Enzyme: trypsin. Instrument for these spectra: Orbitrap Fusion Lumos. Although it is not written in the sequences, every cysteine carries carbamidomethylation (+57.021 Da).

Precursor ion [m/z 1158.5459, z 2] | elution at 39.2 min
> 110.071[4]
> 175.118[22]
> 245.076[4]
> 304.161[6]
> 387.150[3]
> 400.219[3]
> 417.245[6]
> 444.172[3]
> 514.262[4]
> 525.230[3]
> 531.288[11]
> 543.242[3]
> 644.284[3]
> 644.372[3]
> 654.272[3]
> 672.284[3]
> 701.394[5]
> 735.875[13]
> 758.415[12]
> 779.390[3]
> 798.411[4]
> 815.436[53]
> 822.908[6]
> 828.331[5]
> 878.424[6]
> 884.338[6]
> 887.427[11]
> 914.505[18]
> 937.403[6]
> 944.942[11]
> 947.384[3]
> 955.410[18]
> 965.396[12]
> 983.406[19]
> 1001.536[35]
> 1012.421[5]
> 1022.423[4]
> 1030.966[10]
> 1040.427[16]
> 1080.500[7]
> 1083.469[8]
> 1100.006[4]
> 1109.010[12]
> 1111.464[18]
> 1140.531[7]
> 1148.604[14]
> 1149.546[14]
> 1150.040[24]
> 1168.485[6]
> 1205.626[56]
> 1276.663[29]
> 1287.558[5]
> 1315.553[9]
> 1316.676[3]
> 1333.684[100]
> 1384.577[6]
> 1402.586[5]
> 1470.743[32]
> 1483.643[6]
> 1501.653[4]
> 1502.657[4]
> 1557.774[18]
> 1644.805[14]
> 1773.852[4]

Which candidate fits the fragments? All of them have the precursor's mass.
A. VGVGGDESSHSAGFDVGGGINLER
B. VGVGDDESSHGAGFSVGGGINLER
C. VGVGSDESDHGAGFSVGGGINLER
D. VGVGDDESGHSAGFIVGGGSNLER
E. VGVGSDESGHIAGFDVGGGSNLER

B, VGVGDDESSHGAGFSVGGGINLER. Matched b and y ions: 18 for A, 35 for B, 28 for C, 24 for D and 9 for E.

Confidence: 99%
Labelled peaks:
imm(H) 110.071
y1+ 175.118
int(DE) 245.076
y2+ 304.161
int(VGDD) 387.150
y3-NH3+ 400.219
y3+ 417.245
y4-NH3+ 514.262
b6-H2O+ 525.230
y4+ 531.288
b6+ 543.242
a7+ 644.284
y5+ 644.372
b7-H2O+ 654.272
b7+ 672.284
y6+ 701.394
y15++ 735.875
y7+ 758.415
y16++ 779.390
y8-NH3+ 798.411
y8+ 815.436
y17++ 822.908
b9-H2O+ 828.331
y18-H2O++ 878.424
y18++ 887.427
y9+ 914.505
y19++ 944.942
a10+ 955.410
b10-H2O+ 965.396
b10+ 983.406
y10+ 1001.536
b11-H2O+ 1022.423
y21++ 1030.966
b11+ 1040.427
y22++ 1080.500
a12+ 1083.469
y23-H2O++ 1100.006
y23++ 1109.010
b12+ 1111.464
y11+ 1148.604
precursor-H2O++ 1149.546
precursor-NH3++ 1150.040
b13+ 1168.485
y12+ 1205.626
y13+ 1276.663
a14+ 1287.558
b14+ 1315.553
y14+ 1333.684
b15-H2O+ 1384.577
b15+ 1402.586
y15+ 1470.743
b16-H2O+ 1483.643
b16+ 1501.653
b16+ isotope 1502.657
y16+ 1557.774
y17+ 1644.805
y18+ 1773.852